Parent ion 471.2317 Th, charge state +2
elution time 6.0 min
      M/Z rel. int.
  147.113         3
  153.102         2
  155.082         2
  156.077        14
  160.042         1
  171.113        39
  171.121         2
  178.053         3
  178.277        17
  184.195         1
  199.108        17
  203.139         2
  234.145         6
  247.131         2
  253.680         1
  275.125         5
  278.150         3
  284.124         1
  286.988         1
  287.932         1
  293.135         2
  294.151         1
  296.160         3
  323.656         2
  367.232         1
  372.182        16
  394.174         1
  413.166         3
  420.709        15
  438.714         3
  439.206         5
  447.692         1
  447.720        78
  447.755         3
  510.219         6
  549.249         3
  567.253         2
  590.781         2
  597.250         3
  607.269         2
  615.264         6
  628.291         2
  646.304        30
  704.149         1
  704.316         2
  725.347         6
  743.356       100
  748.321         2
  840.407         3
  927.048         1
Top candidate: TPPPGEESK [0.99]
Mods: none | Theoretical neutral mass: 940.4502 Da | Error: -1.4 ppm | Cleavages seen: 6 of 8 | Neutral mass: 940.449 Da | Residues whose order the peaks leave open: G5-E7
Peaks accounted for:
y1: 147.113
y2: 234.145
y5: 549.249
y6: 646.304
y6²⁺: 323.656
y7: 743.356
y7²⁺: 372.182
y8: 840.407
y8²⁺: 420.709
b2: 199.108
b3: 296.160
y6-H2O: 628.291
y7-H2O: 725.347
b3-H2O: 278.150
a2: 171.113
internal PG: 155.082
internal PGE: 284.124
internal PGEE: 413.166
internal PPGEE: 510.219
internal PPGEES: 597.250
internal PPPGEE: 607.269

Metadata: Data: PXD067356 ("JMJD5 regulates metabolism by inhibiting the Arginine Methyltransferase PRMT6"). Organisms in this study: Homo sapiens and Mus musculus. Protease: trypsin. The instrument was Orbitrap Fusion Lumos, and the fragmentation method was HCD.